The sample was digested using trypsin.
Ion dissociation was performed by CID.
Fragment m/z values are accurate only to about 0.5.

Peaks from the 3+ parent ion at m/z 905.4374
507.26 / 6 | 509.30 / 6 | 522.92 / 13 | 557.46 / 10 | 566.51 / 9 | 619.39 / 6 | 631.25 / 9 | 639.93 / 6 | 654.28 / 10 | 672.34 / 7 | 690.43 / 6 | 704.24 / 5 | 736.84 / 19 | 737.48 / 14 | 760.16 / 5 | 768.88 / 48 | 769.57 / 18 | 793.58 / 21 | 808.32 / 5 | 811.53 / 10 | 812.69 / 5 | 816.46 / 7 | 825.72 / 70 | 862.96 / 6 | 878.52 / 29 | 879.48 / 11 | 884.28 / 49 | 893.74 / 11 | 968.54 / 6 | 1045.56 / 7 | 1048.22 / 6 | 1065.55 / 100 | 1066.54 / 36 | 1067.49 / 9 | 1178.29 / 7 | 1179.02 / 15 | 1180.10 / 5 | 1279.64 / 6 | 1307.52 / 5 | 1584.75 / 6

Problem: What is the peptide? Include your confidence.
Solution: [+229.1629]-NYFGPVHSM[+15.9949]EELPGYEETLTR, 99%

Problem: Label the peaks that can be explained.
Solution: 507.26 b2, 522.92 b7^2, 557.46 b8-H2O^2, 566.51 b8^2, 619.39 y5, 639.93 b9^2, 654.28 b3 or y11^2, 704.24 b10^2, 736.84 y19^3, 768.88 b11^2, 808.32 b5, 816.46 b12-H2O^2, 825.72 b12^2, 893.74 b14-H2O^2, 968.54 y8, 1065.55 y9, 1066.54 y9 iso1, 1307.52 y11

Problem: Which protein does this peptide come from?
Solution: E3 ubiquitin-protein ligase RNF123 (RNF123, Q5XPI4, Homo sapiens), residues 879 to 899 (shared; other genes: 1).

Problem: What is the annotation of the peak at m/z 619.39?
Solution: The peak at m/z 619.39 comes from y5, that is, the last 5 residues (ETLTR), charge 1+.

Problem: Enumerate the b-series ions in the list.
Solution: b2, b5, b7, b8, b9, b10, b11 and b12.